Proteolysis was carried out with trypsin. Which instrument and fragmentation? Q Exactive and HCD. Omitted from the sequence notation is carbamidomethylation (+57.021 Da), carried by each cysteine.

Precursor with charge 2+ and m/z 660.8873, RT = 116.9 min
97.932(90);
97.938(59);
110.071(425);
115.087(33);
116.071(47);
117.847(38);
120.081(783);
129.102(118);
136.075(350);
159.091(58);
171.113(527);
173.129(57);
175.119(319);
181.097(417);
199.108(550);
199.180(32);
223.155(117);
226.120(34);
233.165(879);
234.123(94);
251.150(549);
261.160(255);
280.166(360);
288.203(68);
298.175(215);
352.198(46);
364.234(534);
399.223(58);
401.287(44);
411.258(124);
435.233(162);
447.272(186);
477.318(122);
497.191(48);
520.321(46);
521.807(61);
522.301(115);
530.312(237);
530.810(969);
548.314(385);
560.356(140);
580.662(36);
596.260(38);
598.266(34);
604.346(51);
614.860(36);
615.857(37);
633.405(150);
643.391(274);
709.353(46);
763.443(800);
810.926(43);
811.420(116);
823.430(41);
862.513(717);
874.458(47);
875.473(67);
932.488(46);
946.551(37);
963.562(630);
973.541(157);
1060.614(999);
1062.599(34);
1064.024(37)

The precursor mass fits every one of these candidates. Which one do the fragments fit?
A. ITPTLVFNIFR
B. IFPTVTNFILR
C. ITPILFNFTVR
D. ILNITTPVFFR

Select B (IFPTVTNFILR). The number of matched b and y ions is 2 for A, 10 for B, 4 for C and 2 for D.

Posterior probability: 0.99
Marked peaks: 120.081 is imm F, 171.113 is int(PT-CO), 175.119 is y_1, 181.097 is int(PT-H2O), 199.108 is int(PT), 233.165 is a_2, 261.160 is b_2, 280.166 is int(PTV-H2O), 288.203 is y_2, 298.175 is int(PTV), 399.223 is int(PTVT), 401.287 is y_3, 521.807 is y_9-H2O²⁺, 522.301 is y_9-NH3²⁺, 530.810 is y_9²⁺, 604.346 is y_10²⁺, 763.443 is y_6, 862.513 is y_7, 963.562 is y_8, 1060.614 is y_9